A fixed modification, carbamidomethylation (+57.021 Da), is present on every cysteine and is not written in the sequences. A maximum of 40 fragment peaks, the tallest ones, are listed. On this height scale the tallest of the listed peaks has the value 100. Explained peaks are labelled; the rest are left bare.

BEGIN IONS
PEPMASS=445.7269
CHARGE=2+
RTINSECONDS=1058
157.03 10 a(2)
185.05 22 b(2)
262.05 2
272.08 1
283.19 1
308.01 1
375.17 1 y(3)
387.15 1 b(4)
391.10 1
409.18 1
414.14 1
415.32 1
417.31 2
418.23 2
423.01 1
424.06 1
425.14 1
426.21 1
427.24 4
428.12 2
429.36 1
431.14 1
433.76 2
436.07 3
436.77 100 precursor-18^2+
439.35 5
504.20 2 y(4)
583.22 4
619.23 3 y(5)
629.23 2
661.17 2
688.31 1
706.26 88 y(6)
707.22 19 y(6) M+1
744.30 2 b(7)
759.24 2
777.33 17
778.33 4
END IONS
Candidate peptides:
- AISDELDK, probability 0.99
PTMs: none
Formula: C37H63N9O16
Monoisotopic mass: 889.4393 Da
Precursor error: -0.0 ppm
Explained intensity: 78%
Cleavages seen: 5 of 7
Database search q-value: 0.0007
Neutral mass: 889.439 Da
Order taken from the database: A1-I2, L6-D7

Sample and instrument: The sample: run type: standard; material: synthetic tryptic peptide pool. Acquisition details: instrument Orbitrap Fusion ETD, fragmentation CID. Fragments were measured at unit resolution, so match them within 0.5 m/z. The peptides are synthetic standards.